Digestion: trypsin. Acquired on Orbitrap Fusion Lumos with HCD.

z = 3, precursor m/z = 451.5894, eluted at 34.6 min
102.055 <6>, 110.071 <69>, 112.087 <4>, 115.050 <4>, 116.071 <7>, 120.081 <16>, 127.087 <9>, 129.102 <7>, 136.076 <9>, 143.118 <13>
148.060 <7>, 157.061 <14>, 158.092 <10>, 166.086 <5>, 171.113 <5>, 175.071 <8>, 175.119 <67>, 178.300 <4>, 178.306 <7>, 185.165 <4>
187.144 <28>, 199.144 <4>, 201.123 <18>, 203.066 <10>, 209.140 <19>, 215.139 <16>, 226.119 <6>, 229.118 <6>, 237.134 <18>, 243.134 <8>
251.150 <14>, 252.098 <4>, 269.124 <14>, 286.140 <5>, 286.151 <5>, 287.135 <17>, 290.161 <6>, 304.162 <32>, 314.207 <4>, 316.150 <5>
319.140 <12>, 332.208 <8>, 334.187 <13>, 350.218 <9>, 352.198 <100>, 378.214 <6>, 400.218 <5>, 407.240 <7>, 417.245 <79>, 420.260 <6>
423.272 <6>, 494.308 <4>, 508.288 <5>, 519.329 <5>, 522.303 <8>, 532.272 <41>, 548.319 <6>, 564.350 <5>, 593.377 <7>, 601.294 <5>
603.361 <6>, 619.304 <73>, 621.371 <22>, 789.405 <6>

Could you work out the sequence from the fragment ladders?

In neutral form, the 3+ precursor at m/z 451.5894 has a mass of 1351.746 Da.

y series, read from the C-terminus, beginning at water plus a proton (19.018):
y1 175.119: +156.101 = R
y2 304.162: +129.043 = E
y3 417.245: +113.083 = L/I
y4 532.272: +115.027 = D
y5 619.304: +87.032 = S
y7 789.405: +170.101 = a mass that would fit A + V, or G + L/I
Step from the last y ion to MH+: 563.35 = an open gap

Here is the b series, read from the N-terminus and starting from a proton (1.007):
b2 215.139: +214.132 = a mass that would fit L/I + T
b3 352.198: +137.059 = H
b5 564.350: +212.152 = a mass that would fit L/I + V
b6 621.371: +57.021 = G

Joining the ladders at b 621.371 and y 619.304: 113.09 = L/I

So far the sequence reads <214.132>H<212.152>GLSDLER, with masses in place of the unread parts. L = Leu or Ile.

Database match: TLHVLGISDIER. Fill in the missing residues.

The gap of 214.132 is TL, calculated 214.132.
The gap of 212.152 is VL, calculated 212.152.
The whole peptide comes to 1351.746 Da, against 1351.746 measured.

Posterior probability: 0.99
Fragment matches: E immonium (102.055), H immonium (110.071), R-17 immonium (112.087), int(LG-28) (143.118), y1-17 (158.092), int(LG) (171.113), int(SD-28) (175.071), y1 (175.119), a2 (187.144), int(IS) (201.123), int(SD) (203.066), int(HV-28) (209.140), b2 (215.139), int(DI) (229.118), int(HV) (237.134), int(IE) (243.134), int(LH) (251.150), y2-18 (286.151), y2-17 (287.135), y2 (304.162), int(ISD) (316.150), b3-18 (334.187), int(LHV) (350.218), b3 (352.198), y3-17 (400.218), int(HVLG) (407.240), y3 (417.245), y4 (532.272), b5 (564.350), a6 (593.377), y5-18 (601.294), b6-18 (603.361), y5 (619.304), b6 (621.371), y7 (789.405)